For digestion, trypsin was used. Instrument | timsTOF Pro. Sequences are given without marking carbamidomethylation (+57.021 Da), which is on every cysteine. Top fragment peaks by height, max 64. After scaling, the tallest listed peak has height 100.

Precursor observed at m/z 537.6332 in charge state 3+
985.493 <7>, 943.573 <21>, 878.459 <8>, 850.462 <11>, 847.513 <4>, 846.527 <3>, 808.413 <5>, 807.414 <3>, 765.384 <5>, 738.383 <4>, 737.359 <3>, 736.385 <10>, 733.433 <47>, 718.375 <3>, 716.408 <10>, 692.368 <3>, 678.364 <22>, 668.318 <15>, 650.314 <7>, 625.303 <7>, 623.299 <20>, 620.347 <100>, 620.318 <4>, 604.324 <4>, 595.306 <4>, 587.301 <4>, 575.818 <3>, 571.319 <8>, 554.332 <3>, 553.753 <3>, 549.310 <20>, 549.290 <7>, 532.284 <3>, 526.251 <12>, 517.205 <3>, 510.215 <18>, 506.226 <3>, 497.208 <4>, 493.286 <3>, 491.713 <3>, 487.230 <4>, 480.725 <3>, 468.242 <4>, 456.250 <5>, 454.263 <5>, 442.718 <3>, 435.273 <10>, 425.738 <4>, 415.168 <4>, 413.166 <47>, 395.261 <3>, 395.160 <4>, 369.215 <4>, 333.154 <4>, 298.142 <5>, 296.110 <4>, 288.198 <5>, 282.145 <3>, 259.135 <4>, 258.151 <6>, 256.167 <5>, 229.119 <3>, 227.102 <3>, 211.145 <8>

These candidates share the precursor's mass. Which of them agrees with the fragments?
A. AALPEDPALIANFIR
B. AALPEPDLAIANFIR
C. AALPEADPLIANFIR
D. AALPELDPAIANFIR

The answer is C. Tally of matched b and y ions: 10 for A, 9 for B, 12 for C and 9 for D.

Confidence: 0.99
Explained peaks: y5+ (620.35); y6+ (733.43); int. PEAD (413.17); y12++ (678.36); y8+ (943.57); int. PEADPL (623.30); y4+ (549.31); int. PEADP (510.22); b7+ (668.32); a9+ (850.46); y3+ (435.27); y6-NH3+ (716.41); b9+ (878.46); int. LP (211.15); b7-H2O+ (650.31); b8+ (765.38); b3+ (256.17); y2+ (288.20); int. ANF (333.15); y4-NH3+ (532.28); y7+ (846.53); int. PE (227.10); int. PLIA (395.26)